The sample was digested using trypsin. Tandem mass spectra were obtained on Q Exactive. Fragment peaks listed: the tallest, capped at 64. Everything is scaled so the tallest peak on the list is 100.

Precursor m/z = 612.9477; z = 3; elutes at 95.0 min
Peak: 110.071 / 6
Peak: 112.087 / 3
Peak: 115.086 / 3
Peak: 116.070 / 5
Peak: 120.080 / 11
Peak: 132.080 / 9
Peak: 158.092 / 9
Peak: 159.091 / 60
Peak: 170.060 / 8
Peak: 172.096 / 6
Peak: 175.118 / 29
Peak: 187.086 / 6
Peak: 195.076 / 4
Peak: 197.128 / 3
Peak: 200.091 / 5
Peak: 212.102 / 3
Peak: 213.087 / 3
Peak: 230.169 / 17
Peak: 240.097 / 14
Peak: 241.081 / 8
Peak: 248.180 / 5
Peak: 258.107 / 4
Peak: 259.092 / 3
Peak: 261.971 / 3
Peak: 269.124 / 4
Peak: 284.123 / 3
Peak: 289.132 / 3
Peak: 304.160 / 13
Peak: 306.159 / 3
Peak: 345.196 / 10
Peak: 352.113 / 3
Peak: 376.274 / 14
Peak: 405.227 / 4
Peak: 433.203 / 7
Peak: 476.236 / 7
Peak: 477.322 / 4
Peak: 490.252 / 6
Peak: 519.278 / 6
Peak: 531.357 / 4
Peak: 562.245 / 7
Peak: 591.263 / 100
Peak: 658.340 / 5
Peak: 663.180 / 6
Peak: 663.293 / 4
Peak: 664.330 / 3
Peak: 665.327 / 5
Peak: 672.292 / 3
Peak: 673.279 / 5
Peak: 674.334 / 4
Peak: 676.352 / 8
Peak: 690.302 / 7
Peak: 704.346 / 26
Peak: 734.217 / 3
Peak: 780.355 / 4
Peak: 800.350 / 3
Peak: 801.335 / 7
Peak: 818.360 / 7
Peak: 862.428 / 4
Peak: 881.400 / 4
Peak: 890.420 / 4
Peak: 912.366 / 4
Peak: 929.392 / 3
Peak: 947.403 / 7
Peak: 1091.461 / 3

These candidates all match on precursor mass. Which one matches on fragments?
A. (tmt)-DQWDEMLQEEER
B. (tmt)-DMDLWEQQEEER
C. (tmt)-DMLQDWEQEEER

Answer: B
b and y ions matched to peaks: 6 for A, 12 for B and 7 for C.

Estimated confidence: secure, 99%
Peak assignments: {"112.087": "immonium R-NH3", "158.092": "y1-NH3", "159.091": "immonium W", "175.118": "y1", "230.169": "intact tag", "240.097": "EQ-H2O internal", "241.081": "EE-H2O internal", "258.107": "EQ internal", "259.092": "EE internal", "304.160": "y2", "345.196": "b1", "433.203": "y3", "476.236": "b2", "562.245": "y4", "591.263": "b3", "672.292": "y5-H2O", "673.279": "y5-NH3", "676.352": "a4", "690.302": "y5", "704.346": "b4", "800.350": "y6-H2O", "801.335": "y6-NH3", "818.360": "y6", "862.428": "a5", "890.420": "b5", "929.392": "y7-H2O", "947.403": "y7"}